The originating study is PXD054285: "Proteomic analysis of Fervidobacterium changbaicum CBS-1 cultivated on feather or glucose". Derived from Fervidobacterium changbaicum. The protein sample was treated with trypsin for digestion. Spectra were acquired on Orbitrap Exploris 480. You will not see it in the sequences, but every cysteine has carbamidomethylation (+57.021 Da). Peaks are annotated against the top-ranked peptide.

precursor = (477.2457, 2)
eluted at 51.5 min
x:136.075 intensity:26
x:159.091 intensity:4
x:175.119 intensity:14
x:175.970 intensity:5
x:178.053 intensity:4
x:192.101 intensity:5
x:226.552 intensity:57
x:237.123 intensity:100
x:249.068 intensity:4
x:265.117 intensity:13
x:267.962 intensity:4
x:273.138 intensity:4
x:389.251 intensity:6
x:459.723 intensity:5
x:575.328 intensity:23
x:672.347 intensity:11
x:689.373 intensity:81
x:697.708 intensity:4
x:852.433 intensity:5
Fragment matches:
y1 +R	175.119
y3 +TL	389.251
y4 +W	575.328
y5 +N	689.373
y6 +Y	852.433
b2 +TY	265.117
y5-NH3	672.347
a2	237.123
Imm-Y	136.075
Imm-W	159.091
Shortlist:
1) TYNWTLR | near certain, 99%
Modifications: none | Mass error: +0.2 ppm | Share of listed intensity explained: 75% | Source protein: Ig-like domain (Group 3) (CBS1_04245, A0ABX5QRR5) | Taxon: Fervidobacterium changbaicum | Order taken from the database: T5-L6